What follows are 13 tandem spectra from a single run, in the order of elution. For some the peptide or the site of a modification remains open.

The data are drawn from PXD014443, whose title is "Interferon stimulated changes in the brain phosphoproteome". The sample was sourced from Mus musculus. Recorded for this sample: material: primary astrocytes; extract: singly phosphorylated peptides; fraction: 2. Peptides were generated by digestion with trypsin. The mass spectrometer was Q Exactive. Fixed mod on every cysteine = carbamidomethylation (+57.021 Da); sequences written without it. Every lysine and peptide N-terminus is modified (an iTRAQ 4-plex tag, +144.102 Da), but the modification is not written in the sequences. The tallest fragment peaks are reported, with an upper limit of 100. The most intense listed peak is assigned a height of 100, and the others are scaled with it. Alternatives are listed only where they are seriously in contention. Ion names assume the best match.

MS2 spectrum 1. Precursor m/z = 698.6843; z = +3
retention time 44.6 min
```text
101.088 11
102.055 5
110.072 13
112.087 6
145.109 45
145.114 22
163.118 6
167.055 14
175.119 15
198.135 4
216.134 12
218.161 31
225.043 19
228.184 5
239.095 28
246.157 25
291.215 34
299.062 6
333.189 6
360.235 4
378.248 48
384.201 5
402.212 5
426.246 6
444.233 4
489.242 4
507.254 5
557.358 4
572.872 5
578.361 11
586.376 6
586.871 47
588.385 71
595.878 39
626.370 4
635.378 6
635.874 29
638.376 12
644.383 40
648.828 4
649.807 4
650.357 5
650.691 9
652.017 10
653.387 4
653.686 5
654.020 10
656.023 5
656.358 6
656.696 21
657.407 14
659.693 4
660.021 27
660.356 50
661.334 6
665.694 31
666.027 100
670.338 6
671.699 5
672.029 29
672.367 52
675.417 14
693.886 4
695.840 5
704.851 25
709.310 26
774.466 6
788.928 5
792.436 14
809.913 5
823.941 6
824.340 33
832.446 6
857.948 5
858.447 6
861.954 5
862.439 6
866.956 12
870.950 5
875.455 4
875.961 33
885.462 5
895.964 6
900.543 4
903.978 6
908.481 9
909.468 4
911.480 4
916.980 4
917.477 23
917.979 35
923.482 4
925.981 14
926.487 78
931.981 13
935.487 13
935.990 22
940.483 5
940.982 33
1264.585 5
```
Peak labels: 291.215 -> y1; 378.248 -> y2; 588.385 -> y4; 911.480 -> y6; 246.157 -> b1; 333.189 -> b2; 507.254 -> b4; 709.310 -> b6; 824.340 -> b7; 670.338 -> b10^2; 360.235 -> y2-H2O; 657.407 -> y5-H3PO4; 586.871 -> y8-H3PO4^2; 644.383 -> y9-H3PO4^2; 788.928 -> y12-H3PO4^2; 832.446 -> y13-H3PO4^2; 875.961 -> y14-H3PO4^2; 402.212 -> b3-H2O; 489.242 -> b4-H2O; 661.334 -> b10-H2O^2; 704.851 -> b11-H3PO4^2; 809.913 -> b13-H3PO4^2; 218.161 -> a1; 666.027 -> precursor-H3PO4^3; 112.087 -> imm(R-NH3); 145.109 -> cleaved tag
Match: TSSSSDDSKRS(+79.97)PLSK
Posterior probability: 0.80
Alternative assignments: TSSSSDDS(+79.97)KRSPLSK (0.20)
From protein: Palmitoyltransferase ZDHHC5 (Zdhhc5, Q8VDZ4)
Neutral mass: 2093.031 Da

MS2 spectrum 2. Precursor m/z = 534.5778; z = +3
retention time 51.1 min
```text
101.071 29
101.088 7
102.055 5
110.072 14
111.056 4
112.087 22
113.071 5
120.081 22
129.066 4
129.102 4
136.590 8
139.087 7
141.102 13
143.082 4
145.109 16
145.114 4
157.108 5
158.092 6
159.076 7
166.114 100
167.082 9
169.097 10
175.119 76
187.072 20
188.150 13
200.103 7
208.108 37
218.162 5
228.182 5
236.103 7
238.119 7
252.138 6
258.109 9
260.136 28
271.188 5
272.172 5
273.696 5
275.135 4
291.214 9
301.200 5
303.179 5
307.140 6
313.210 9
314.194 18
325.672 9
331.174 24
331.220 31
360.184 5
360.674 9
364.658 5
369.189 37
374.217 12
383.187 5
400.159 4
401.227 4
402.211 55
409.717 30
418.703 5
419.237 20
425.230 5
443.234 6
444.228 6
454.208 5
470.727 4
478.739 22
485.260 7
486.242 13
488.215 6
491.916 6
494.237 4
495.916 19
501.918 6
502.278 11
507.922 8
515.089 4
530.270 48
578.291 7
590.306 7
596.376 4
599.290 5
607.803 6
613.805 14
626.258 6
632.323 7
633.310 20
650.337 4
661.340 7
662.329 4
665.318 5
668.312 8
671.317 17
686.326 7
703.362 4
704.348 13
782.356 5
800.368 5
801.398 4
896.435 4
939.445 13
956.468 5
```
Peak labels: 175.119 -> y1; 331.220 -> y2; 166.114 -> y2^2; 252.138 -> y4^2; 650.337 -> y5; 325.672 -> y5^2; 409.717 -> y7^2; 260.136 -> b1; 331.174 -> b2; 402.211 -> b3; 530.270 -> b4; 157.108 -> y1-H2O; 158.092 -> y1-NH3; 313.210 -> y2-H2O; 314.194 -> y2-NH3; 485.260 -> y4-H2O; 486.242 -> y4-NH3; 632.323 -> y5-H2O; 633.310 -> y5-NH3; 703.362 -> y6-H2O; 704.348 -> y6-NH3; 801.398 -> y7-NH3; 444.228 -> y8-H3PO4^2; 599.290 -> b5-H2O; 686.326 -> b6-H3PO4; 665.318 -> b12-H3PO4^2; 303.179 -> a2; 374.217 -> a3; 502.278 -> a4; 501.918 -> precursor-H3PO4^3; 141.102 -> int PA-CO; 143.082 -> int AA; 169.097 -> int PA; 200.103 -> int AQ; 488.215 -> int PAFGD; 101.071 -> imm(Q); 112.087 -> imm(R-NH3); 120.081 -> imm(F); 145.109 -> cleaved tag
Match: DAAQSS(+79.97)PAFGDRR
Posterior probability: 0.95
Calculated mass: 1600.7117 Da
From protein: Delta-aminolevulinic acid dehydratase (Alad, P10518)
Neutral mass: 1600.712 Da
Residues the ladder does not order: S5-S6, P7-A8, G10-D11

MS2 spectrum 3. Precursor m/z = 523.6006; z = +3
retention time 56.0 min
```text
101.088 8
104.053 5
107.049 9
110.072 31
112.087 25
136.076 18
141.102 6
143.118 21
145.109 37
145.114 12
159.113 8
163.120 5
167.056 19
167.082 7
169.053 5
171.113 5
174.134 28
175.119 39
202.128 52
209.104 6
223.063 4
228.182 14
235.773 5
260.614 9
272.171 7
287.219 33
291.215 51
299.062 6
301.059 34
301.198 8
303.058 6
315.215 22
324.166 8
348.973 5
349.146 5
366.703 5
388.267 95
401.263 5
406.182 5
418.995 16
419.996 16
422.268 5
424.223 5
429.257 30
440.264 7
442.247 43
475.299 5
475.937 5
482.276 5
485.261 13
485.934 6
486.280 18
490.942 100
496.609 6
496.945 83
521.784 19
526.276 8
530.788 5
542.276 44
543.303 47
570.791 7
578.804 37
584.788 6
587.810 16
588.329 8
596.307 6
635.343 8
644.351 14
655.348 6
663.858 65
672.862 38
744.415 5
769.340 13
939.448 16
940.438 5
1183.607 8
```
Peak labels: 291.215 -> y1; 388.267 -> y2; 202.128 -> b1; 315.215 -> b2; 429.257 -> b3; 486.280 -> b4; 543.303 -> b5; 442.247 -> b8^2; 588.329 -> y4-H3PO4; 521.784 -> y9-H3PO4^2; 578.804 -> y10-H3PO4^2; 635.343 -> y11-H3PO4^2; 526.276 -> b5-NH3; 542.276 -> b10-H3PO4^2; 174.134 -> a1; 287.219 -> a2; 401.263 -> a3; 490.942 -> precursor-H3PO4^3; 104.053 -> imm(M); 112.087 -> imm(R-NH3); 145.109 -> cleaved tag
Match: GINGGPSRMS(+79.97)PK
Posterior probability: 0.95
Alternative assignments: GINGGPS(+79.97)RMSPK (0.05)
Calculated mass: 1567.7785 Da
From protein: Ataxin-2-like protein (Atxn2l, Q7TQH0)
Neutral mass: 1567.780 Da
Residues the ladder does not order: P6-R8, M9-S10

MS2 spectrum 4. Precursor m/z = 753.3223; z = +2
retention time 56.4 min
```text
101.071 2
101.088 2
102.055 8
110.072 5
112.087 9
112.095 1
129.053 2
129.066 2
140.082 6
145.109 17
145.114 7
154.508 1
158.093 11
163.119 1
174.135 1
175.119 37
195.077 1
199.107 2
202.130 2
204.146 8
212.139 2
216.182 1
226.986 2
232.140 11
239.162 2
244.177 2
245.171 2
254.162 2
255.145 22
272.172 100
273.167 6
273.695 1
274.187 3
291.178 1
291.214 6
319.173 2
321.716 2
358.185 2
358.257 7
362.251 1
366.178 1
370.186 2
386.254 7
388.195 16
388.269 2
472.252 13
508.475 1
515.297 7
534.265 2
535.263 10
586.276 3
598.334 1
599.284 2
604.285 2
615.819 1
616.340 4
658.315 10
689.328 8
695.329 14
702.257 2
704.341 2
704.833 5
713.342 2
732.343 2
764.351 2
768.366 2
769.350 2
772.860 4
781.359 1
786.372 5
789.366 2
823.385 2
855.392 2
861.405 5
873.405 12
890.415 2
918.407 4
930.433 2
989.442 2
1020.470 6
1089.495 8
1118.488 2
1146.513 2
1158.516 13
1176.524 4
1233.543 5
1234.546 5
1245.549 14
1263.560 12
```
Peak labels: 175.119 -> y1; 272.172 -> y2; 472.252 -> y4; 658.315 -> y6; 786.372 -> y7; 873.405 -> y8; 1020.470 -> y9; 232.140 -> b1; 319.173 -> b2; 158.093 -> y1-NH3; 254.162 -> y2-H2O; 255.145 -> y2-NH3; 768.366 -> y7-H2O; 769.350 -> y7-NH3; 855.392 -> y8-H2O; 1089.495 -> y10-H3PO4; 1176.524 -> y11-H3PO4; 388.195 -> b3-H3PO4; 535.263 -> b4-H3PO4; 702.257 -> b5-H2O; 1233.543 -> b11-H3PO4; 204.146 -> a1; 291.178 -> a2; 704.341 -> precursor-H3PO4^2; 101.071 -> imm(Q); 102.055 -> imm(E); 112.087 -> imm(R-NH3); 145.109 -> cleaved tag; 1234.546 -> b11-H3PO4 M+1
Match: SSS(+79.97)FSQGEAEPR
Posterior probability: 0.99
Calculated mass: 1504.6317 Da
From protein: Striated muscle-specific serine/threonine-protein kinase (Speg, Q62407)
Neutral mass: 1504.630 Da
Residues the ladder does not order: G7-E8, A9-E10

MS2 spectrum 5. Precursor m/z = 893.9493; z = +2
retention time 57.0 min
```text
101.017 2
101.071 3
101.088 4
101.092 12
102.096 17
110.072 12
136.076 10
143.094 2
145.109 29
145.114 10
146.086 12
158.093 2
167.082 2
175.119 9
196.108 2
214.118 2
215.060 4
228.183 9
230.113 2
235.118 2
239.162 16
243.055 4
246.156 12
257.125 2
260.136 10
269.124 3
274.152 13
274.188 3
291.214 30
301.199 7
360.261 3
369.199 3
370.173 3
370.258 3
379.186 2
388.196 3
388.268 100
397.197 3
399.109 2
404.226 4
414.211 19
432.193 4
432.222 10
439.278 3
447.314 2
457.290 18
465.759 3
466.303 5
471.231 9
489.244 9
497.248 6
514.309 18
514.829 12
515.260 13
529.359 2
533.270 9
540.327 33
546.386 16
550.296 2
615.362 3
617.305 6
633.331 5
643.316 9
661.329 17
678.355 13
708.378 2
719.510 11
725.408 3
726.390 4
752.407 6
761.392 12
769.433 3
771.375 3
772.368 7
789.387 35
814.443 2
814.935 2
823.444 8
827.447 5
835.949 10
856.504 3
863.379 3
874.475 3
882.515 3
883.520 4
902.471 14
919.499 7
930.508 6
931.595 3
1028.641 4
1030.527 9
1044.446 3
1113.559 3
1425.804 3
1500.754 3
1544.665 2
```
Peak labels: 291.214 -> y1; 388.268 -> y2; 274.152 -> b1; 432.222 -> b3; 533.270 -> b4; 661.329 -> b5; 789.387 -> b6; 902.471 -> b7; 1030.527 -> b8; 274.188 -> y1-NH3; 370.258 -> y2-H2O; 457.290 -> y3-H3PO4; 708.378 -> y12-H3PO4^2; 414.211 -> b3-H2O; 515.260 -> b4-H2O; 643.316 -> b5-H2O; 771.375 -> b6-H2O; 1113.559 -> b9-H2O; 246.156 -> a1; 404.226 -> a3; 633.331 -> a5; 761.392 -> a6; 874.475 -> a7; 230.113 -> int TQ; 257.125 -> int QQ; 101.071 -> imm(Q); 145.109 -> cleaved tag
Match: EGTTQQLQTTS(+79.97)PK
Posterior probability: 0.95
Calculated mass: 1785.8753 Da
From protein: RNA-binding protein 26 (Rbm26, Q6NZN0)
Neutral mass: 1785.884 Da
Residues the ladder does not order: G2-T3, T9-S11

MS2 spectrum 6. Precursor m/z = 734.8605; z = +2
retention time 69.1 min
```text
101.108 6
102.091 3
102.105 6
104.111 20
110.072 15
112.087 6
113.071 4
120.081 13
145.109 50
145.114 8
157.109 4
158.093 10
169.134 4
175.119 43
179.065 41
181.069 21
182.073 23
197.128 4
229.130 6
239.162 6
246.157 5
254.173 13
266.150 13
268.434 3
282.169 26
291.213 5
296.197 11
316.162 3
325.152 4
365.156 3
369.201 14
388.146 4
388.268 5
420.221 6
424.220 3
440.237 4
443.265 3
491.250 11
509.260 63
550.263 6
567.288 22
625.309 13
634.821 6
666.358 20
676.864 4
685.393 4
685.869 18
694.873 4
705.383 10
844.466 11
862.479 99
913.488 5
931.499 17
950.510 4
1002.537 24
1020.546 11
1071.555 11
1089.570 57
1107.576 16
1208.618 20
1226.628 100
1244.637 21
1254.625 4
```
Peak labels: 175.119 -> y1; 246.157 -> y2; 420.221 -> y4; 567.288 -> y5; 666.358 -> y6; 862.479 -> y8; 282.169 -> b1; 369.201 -> b2; 440.237 -> b3; 157.109 -> y1-H2O; 158.093 -> y1-NH3; 229.130 -> y2-NH3; 316.162 -> y3-NH3; 550.263 -> y5-NH3; 844.466 -> y8-H2O; 931.499 -> y9-H3PO4; 1002.537 -> y10-H3PO4; 1089.570 -> y11-H3PO4; 509.260 -> b4-H3PO4; 705.383 -> b6-H3PO4; 254.173 -> a1; 685.869 -> precursor-H3PO4^2; 169.134 -> int PV-CO; 197.128 -> int PV; 296.197 -> int PVV; 443.265 -> int PVVF; 110.072 -> imm(H); 112.087 -> imm(R-NH3); 120.081 -> imm(F); 145.109 -> cleaved tag
Match: HSAS(+79.97)PVVFSSAR
Posterior probability: 0.99
Calculated mass: 1467.6993 Da
From protein: Signal-induced proliferation-associated 1-like protein 1 (Sipa1l1, Q8C0T5)
Neutral mass: 1467.706 Da
Residues the ladder does not order: P5-V6

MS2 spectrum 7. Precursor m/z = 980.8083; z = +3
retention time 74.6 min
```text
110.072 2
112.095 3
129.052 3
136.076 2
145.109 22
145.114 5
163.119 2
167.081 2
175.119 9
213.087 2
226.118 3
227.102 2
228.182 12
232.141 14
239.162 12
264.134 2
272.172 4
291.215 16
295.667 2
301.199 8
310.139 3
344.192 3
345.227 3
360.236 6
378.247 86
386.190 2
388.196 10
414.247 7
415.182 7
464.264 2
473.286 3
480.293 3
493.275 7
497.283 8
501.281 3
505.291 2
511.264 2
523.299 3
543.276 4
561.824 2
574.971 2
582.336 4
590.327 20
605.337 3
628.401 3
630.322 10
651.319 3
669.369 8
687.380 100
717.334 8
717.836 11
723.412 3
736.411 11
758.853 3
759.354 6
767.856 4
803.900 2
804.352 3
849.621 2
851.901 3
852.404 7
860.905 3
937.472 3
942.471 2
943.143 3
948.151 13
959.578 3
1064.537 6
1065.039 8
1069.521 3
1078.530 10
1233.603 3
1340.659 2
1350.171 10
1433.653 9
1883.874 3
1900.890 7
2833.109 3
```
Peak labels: 291.215 -> y1; 378.247 -> y2; 493.275 -> y3; 590.327 -> y4; 295.667 -> y4^2; 687.380 -> y5; 344.192 -> y5^2; 959.578 -> y6; 480.293 -> y6^2; 561.824 -> y7^2; 605.337 -> y8^2; 232.141 -> b1; 345.227 -> b2; 360.236 -> y2-H2O; 669.369 -> y5-H2O; 414.247 -> b3-H3PO4; 630.322 -> b5-H3PO4; 1433.653 -> b12-H3PO4; 717.334 -> b12-H3PO4^2; 767.856 -> b13-H3PO4^2; 860.905 -> b15-H3PO4^2; 1883.874 -> b16-H3PO4; 948.151 -> precursor-H3PO4^3; 213.087 -> int PD; 310.139 -> int PPD; 505.291 -> int SYK-H2O; 523.299 -> int SYK; 582.336 -> int KPPD; 136.076 -> imm(Y); 145.109 -> cleaved tag; 717.836 -> b12-H3PO4^2 M+1
Match: SLS(+79.97)TDTSRQESDTVSYKPPDSK
Posterior probability: 0.80
Alternative assignments: SLST(+79.97)DTSRQESDTVSYKPPDSK (0.10)
From protein: Testis-expressed protein 2 (Tex2, Q6ZPJ0)
Neutral mass: 2939.403 Da

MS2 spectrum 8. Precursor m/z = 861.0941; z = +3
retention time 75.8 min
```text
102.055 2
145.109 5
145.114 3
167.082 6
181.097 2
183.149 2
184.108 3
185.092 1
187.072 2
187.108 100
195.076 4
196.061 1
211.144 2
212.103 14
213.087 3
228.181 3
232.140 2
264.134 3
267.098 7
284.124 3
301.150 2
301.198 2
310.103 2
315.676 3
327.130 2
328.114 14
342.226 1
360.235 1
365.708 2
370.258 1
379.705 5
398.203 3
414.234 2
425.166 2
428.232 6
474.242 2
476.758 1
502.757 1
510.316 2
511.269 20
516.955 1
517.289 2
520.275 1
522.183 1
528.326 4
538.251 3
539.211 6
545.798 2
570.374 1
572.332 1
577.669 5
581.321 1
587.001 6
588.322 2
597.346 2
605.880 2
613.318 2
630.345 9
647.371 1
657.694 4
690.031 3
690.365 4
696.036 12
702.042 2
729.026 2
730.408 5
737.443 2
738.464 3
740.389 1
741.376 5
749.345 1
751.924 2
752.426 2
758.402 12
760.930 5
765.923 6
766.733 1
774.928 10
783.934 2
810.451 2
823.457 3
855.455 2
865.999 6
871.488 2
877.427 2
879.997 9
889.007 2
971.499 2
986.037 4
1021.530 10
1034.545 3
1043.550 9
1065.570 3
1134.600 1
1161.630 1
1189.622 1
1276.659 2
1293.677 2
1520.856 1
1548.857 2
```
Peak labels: 187.108 -> y2; 301.150 -> y3; 398.203 -> y4; 232.140 -> b1; 474.242 -> b3; 630.345 -> b4; 315.676 -> b4^2; 758.402 -> b5; 379.705 -> b5^2; 855.455 -> b6; 428.232 -> b6^2; 476.758 -> b7^2; 284.124 -> y3-NH3; 613.318 -> b4-NH3; 740.389 -> b5-H2O; 741.376 -> b5-NH3; 1021.530 -> b8-H3PO4; 511.269 -> b8-H3PO4^2; 1189.622 -> b10-H3PO4; 1276.659 -> b11-H3PO4; 1548.857 -> b12-H3PO4; 774.928 -> b12-H3PO4^2; 823.457 -> b13-H3PO4^2; 879.997 -> b14-H3PO4^2; 986.037 -> b16-H3PO4^2; 1043.550 -> b17-H3PO4^2; 730.408 -> a5; 183.149 -> int PL-CO; 184.108 -> int PN-CO; 185.092 -> int PD-CO; 211.144 -> int PL; 212.103 -> int PN; 213.087 -> int PD; 327.130 -> int DPN; 328.114 -> int PDD; 342.226 -> int SK-H2O; 360.235 -> int SK; 370.258 -> int KP; 425.166 -> int PDDP; 528.326 -> int PASK; 538.251 -> int PLPDD; 539.211 -> int PDDPN; 570.374 -> int SKPL; 738.464 -> int PASKPL; 145.109 -> cleaved tag
Match: SQNRQPPS(+79.97)PASKPLPDDPNPA
Posterior probability: 0.98
Calculated mass: 2580.2577 Da
From protein: NF-kappa-B inhibitor beta (Nfkbib, Q60778)
Neutral mass: 2580.260 Da
Residues the ladder does not order: Q2-N3, S8-D17, P20-A21

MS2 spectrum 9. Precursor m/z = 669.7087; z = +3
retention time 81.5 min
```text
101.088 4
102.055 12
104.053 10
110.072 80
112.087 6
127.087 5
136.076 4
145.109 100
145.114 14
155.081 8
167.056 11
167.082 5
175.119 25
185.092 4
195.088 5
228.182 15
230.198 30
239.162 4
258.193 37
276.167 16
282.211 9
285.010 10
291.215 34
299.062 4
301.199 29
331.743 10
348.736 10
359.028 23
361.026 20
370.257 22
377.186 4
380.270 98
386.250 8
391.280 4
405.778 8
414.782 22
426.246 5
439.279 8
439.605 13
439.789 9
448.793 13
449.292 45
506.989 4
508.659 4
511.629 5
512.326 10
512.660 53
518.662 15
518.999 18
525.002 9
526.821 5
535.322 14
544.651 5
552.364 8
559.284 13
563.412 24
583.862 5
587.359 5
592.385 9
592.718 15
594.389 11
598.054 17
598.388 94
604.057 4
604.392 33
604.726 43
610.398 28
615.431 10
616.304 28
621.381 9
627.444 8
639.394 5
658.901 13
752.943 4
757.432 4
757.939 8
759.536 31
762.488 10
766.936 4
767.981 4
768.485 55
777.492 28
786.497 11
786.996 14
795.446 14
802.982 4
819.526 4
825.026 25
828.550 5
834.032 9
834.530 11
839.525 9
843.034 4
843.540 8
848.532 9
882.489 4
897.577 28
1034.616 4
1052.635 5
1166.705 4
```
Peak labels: 291.215 -> y1; 563.412 -> y2; 282.211 -> y2^2; 331.743 -> y3^2; 759.536 -> y4; 380.270 -> y4^2; 258.193 -> b1; 627.444 -> b3; 828.550 -> y5-H3PO4; 414.782 -> y5-H3PO4^2; 348.736 -> b4-H3PO4^2; 448.793 -> b6-H3PO4^2; 230.198 -> a1; 145.109 -> cleaved tag
Match: LPKS(+79.97)LSSS(+79.97)PVKK
Posterior probability: 0.95
Calculated mass: 2006.1066 Da
From protein: Cdc42 effector protein 4 (Cdc42ep4, Q9JM96)
Neutral mass: 2006.104 Da
Residues the ladder does not order: P2-K3, S4-S8

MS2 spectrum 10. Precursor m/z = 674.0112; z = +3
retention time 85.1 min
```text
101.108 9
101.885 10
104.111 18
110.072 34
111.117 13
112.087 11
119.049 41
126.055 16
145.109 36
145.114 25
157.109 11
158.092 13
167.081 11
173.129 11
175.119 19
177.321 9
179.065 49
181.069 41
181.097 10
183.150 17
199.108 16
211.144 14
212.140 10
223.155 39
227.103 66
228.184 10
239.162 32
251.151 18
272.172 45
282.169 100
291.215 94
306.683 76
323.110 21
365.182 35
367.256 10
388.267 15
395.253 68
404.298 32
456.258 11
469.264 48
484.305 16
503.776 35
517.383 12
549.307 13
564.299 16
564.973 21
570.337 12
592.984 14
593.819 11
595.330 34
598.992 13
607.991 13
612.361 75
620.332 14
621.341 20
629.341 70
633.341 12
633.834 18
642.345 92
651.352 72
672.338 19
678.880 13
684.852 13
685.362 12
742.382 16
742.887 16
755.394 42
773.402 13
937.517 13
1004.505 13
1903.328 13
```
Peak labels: 175.119 -> y1; 272.172 -> y2; 612.361 -> y5; 306.683 -> y5^2; 937.517 -> y8; 469.264 -> y8^2; 282.169 -> b1; 395.253 -> b2; 621.341 -> b4; 157.109 -> y1-H2O; 158.092 -> y1-NH3; 595.330 -> y5-NH3; 503.776 -> y9-H3PO4^2; 651.352 -> y12-H3PO4^2; 367.256 -> a2; 110.072 -> imm(H); 112.087 -> imm(R-NH3); 145.109 -> cleaved tag
Match: HIPEPPTS(+79.97)PLDSPRPR
Posterior probability: 0.98
Calculated mass: 2019.0061 Da
From protein: Pleckstrin homology domain-containing family G member 2 (Plekhg2, Q6KAU7)
Neutral mass: 2019.012 Da
Residues the ladder does not order: P3-E4, P5-S8, P9-D11, S12-R14

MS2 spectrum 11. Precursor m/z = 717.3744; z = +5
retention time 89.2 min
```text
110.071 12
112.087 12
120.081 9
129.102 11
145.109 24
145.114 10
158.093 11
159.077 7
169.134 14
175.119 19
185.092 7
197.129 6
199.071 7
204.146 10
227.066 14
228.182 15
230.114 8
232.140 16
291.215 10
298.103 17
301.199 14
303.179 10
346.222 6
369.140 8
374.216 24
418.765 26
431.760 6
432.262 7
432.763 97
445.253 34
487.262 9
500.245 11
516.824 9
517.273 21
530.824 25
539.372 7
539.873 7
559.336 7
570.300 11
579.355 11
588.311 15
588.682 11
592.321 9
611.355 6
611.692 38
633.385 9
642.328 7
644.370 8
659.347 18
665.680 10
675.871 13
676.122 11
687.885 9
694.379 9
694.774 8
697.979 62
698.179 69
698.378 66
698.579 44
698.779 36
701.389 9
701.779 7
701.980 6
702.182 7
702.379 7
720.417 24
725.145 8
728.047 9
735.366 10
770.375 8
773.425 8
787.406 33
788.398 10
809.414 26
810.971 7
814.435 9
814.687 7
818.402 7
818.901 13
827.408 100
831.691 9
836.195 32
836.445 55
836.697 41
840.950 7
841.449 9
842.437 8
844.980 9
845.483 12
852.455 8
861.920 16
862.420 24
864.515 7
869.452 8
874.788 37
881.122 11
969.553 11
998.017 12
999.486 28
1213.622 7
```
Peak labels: 175.119 -> y1; 517.273 -> y5; 588.311 -> y6; 659.347 -> y7; 787.406 -> y8; 232.140 -> b1; 303.179 -> b2; 374.216 -> b3; 445.253 -> b4; 592.321 -> b5; 864.515 -> b6; 432.763 -> b6^2; 530.824 -> b8^2; 559.336 -> b9^2; 158.093 -> y1-NH3; 500.245 -> y5-NH3; 570.300 -> y6-H2O; 770.375 -> y8-NH3; 818.402 -> y15-NH3^2; 861.920 -> y16-NH3^2; 998.017 -> y17-NH3^2; 644.370 -> b11-H3PO4^2; 687.885 -> b12-H3PO4^2; 204.146 -> a1; 346.222 -> a3; 112.087 -> imm(R-NH3); 120.081 -> imm(F); 145.109 -> cleaved tag; 818.901 -> y15-NH3^2 M+1; 862.420 -> y16-NH3^2 M+1
Match: SAAAFKPVGS(+79.97)TSVKSPSWQRPNQAAPSTGR
Posterior probability: 0.50
Alternative assignments: SAAAFKPVGST(+79.97)SVKSPSWQRPNQAAPSTGR (0.20); SAAAFKPVGSTS(+79.97)VKSPSWQRPNQAAPSTGR (0.10); SAAAFKPVGSTSVKS(+79.97)PSWQRPNQAAPSTGR (0.10)
From protein: PDZ and LIM domain protein 5 (Pdlim5, Q8CI51)
Neutral mass: 3581.836 Da

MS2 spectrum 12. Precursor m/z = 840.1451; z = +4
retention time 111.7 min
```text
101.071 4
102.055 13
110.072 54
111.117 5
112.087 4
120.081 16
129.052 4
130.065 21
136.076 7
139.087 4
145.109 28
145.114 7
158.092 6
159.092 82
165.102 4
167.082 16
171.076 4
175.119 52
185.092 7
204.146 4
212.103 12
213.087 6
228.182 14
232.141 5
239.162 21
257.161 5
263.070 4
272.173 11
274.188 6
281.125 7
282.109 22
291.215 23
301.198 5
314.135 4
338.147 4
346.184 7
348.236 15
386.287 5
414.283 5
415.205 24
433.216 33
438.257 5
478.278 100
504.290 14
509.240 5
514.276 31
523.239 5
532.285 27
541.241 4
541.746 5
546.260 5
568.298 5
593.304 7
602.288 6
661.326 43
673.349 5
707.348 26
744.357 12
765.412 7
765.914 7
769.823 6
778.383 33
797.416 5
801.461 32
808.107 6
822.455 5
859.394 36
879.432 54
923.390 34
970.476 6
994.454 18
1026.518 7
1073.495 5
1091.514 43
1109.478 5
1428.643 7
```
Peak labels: 175.119 -> y1; 274.188 -> y2; 478.278 -> y4; 593.304 -> y5; 707.348 -> y6; 778.383 -> y7; 879.432 -> y8; 994.454 -> y9; 1091.514 -> y10; 546.260 -> y10^2; 232.141 -> b1; 346.184 -> b2; 433.216 -> b3; 532.285 -> b4; 661.326 -> b5; 923.390 -> b7; 1109.478 -> b8; 797.416 -> b11^2; 158.092 -> y1-NH3; 257.161 -> y2-NH3; 1073.495 -> y10-H2O; 1428.643 -> y14-H3PO4; 1026.518 -> y18-H3PO4^2; 415.205 -> b3-H2O; 514.276 -> b4-H2O; 859.394 -> b7-CH4SO; 204.146 -> a1; 504.290 -> a4; 185.092 -> int PD-CO; 212.103 -> int PN; 213.087 -> int PD; 263.070 -> int M(+15.99)D; 314.135 -> int PDT; 386.287 -> int LK; 102.055 -> imm(E); 110.072 -> imm(H); 112.087 -> imm(R-NH3); 120.081 -> imm(F); 159.092 -> imm(W); 145.109 -> cleaved tag
Match: SNSVEM(+15.99)DWVLKHTGPNS(+79.97)PDTANDGFVR
Posterior probability: 0.95
Calculated mass: 3356.5377 Da
From protein: Heterogeneous nuclear ribonucleoprotein H2 (Hnrnph2, P70333)
Neutral mass: 3356.551 Da
Residues the ladder does not order: M6-D7, V9-K11, H12-S17, G24-F25

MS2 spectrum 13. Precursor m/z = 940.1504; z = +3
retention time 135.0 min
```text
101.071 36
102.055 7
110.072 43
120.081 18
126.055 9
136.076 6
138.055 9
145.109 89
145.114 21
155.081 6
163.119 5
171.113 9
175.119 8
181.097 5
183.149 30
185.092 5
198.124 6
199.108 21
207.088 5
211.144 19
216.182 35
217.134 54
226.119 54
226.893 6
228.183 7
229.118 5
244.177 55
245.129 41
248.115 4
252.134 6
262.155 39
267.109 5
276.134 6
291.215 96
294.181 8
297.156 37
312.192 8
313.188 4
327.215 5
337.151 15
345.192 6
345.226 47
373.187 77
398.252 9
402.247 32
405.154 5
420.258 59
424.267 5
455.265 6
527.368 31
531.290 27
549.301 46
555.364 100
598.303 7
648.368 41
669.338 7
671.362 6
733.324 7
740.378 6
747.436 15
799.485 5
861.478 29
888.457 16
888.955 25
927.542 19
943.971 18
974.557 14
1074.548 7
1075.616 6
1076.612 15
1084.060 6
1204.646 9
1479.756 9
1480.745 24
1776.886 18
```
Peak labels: 291.215 -> y1; 420.258 -> y2; 549.301 -> y3; 648.368 -> y4; 747.436 -> y5; 861.478 -> y6; 974.557 -> y7; 1075.616 -> y8; 1204.646 -> y9; 671.362 -> y10^2; 244.177 -> b1; 345.226 -> b2; 555.364 -> b4; 799.485 -> b6; 927.542 -> b7; 402.247 -> y2-H2O; 531.290 -> y3-H2O; 327.215 -> b2-H2O; 424.267 -> b3-H2O; 216.182 -> a1; 527.368 -> a4; 171.113 -> int TP-CO; 181.097 -> int TP-H2O; 183.149 -> int PL-CO; 198.124 -> int QP-CO; 199.108 -> int TP; 211.144 -> int PL; 217.134 -> int PF-CO; 226.119 -> int QP; 229.118 -> int VE; 245.129 -> int PF; 267.109 -> int HE; 276.134 -> int FQ; 294.181 -> int TPL-H2O; 297.156 -> int PQA; 312.192 -> int TPL; 313.188 -> int NVV; 373.187 -> int PFQ; 455.265 -> int PLPF; 598.303 -> int PFQPQ; 669.338 -> int PFQPQA; 101.071 -> imm(Q); 102.055 -> imm(E); 110.072 -> imm(H); 120.081 -> imm(F); 145.109 -> cleaved tag
Match: VTPLPFQPQAS(+79.97)SHETLNVVEEK
Posterior probability: 0.55
Alternative assignments: VTPLPFQPQASS(+79.97)HETLNVVEEK (0.45)
From protein: Band 4.1-like protein 2 (Epb41l2, O70318)
Neutral mass: 2817.429 Da